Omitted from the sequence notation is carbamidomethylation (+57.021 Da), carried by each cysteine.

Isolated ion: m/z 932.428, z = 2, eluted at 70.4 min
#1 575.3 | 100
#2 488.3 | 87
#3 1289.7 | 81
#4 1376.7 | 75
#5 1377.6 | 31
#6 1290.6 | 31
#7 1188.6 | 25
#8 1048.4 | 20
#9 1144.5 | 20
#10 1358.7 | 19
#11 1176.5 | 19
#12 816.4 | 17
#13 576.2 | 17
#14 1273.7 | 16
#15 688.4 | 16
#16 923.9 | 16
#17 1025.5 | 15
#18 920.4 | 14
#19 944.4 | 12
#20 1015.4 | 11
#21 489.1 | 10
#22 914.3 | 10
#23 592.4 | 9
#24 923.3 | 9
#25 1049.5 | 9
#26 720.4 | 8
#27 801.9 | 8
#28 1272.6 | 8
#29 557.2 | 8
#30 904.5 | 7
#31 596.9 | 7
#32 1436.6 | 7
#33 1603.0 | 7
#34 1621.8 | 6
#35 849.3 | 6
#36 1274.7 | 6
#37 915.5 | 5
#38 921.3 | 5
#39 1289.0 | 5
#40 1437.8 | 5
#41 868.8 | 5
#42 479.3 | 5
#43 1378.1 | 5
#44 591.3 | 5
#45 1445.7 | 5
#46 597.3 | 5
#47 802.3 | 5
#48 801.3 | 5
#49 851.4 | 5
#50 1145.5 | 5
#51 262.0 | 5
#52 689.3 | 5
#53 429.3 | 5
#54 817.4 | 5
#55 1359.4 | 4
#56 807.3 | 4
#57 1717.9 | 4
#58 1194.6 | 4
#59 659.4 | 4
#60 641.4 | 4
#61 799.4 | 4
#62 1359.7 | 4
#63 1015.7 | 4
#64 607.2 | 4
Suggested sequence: GAIADYEEAQQISPEDK (prob. 99%)
Modified residues: none | Monoisotopic mass: 1862.8534 Da | Explained intensity: 78% | Backbone bonds with an ion: 10 of 16 | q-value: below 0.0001 | Organism: Prymnesium parvum | Order not fixed by the main ion series: G1-D5, P14-E15, D16-K17
Annotated peaks: 575.3: y5; 488.3: y4; 1289.7: b12; 1376.7: b13; 1377.6: b13+i; 1290.6: b12+i; 1048.4: b10; 1144.5: y10; 1358.7: b13-18; 1176.5: b11; 816.4: y7; 576.2: y5+i; 1273.7: y11; 688.4: y6; 920.4: b9; 944.4: y8; 1015.4: y9; 489.1: y4+i; 923.3: p-18(2+); 1049.5: b10+i; 720.4: b7; 1272.6: b12-17; 557.2: y5-18; 1436.6: y12; 849.3: b8; 1274.7: y11+i; 921.3: b9+i; 1437.8: y12+i; 591.3: b6; 1445.7: a14; 1145.5: y10+i; 262.0: y2; 689.3: y6+i; 817.4: y7+i; 799.4: y7-17

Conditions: The biological material was derived from Prymnesium parvum. Sample conditions: strain: 12B1; material: lyophilized cell pellet; extract: tryptic peptides (urea/SDS lysate). The enzyme used for digestion was trypsin. Instrument and fragmentation method: Orbitrap Fusion, CID. Expect fragment mass errors of up to 0.5 m/z.